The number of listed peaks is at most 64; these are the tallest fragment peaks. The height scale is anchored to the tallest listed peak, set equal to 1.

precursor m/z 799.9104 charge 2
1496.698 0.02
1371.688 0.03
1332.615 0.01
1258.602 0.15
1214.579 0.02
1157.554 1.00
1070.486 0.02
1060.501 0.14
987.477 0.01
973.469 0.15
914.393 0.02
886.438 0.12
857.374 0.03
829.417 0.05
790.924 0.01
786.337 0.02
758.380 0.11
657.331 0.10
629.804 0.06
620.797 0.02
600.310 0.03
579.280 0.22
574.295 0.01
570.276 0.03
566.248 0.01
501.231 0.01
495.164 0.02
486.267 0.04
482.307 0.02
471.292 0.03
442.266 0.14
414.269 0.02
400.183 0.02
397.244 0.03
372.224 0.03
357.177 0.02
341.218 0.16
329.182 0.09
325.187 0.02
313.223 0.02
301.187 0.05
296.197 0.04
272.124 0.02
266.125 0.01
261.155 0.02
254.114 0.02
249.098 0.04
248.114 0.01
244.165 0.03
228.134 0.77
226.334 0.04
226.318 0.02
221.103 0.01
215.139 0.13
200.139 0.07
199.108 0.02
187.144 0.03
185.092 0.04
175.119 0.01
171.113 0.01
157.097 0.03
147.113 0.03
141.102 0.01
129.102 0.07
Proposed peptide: LNITPSSGATGNNAGPK, probability 99%
Formula: C66H111N21O25
Calculated monoisotopic mass: 1597.8060 Da
Intensity explained: 88%
Measured neutral mass: 1597.806 Da
Order taken from the database: L1-N2
Explained peaks: 147.11 y1 +K, 244.17 y2 +P, 301.19 y3 +G, 372.22 y4 +A, 486.27 y5 +N, 600.31 y6 +N, 657.33 y7 +G, 758.38 y8 +T, 829.42 y9 +A, 886.44 y10 +G, 973.47 y11 +S, 1060.50 y12 +S, 1157.55 y13 +P, 579.28 y13²⁺, 1258.60 y14 +T, 629.80 y14²⁺, 1371.69 y15 +I, 228.13 b2 +LN, 341.22 b3 +I, 442.27 b4 +T, 129.10 y1-H2O, 570.28 y13-H2O²⁺, 620.80 y14-H2O²⁺, 200.14 a2, 313.22 a3, 414.27 a4, 157.10 internal PS-CO, 171.11 internal TP-CO, 185.09 internal PS, 187.14 internal IT-CO, 199.11 internal TP, 215.14 internal IT, 254.11 internal PSS-H2O, 272.12 internal PSS, 329.18 internal NIT, 400.18 internal PSSGA, 501.23 internal PSSGAT

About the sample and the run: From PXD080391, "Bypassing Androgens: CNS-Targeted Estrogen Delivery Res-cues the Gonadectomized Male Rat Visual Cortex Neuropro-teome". The sample analysed here came from Rattus norvegicus. Experimental condition: strain: Brown Norway; material: visual cortex; treatment: orchiectomy. The proteins underwent trypsin digestion. Mass spectrometer used: Orbitrap Exploris 480.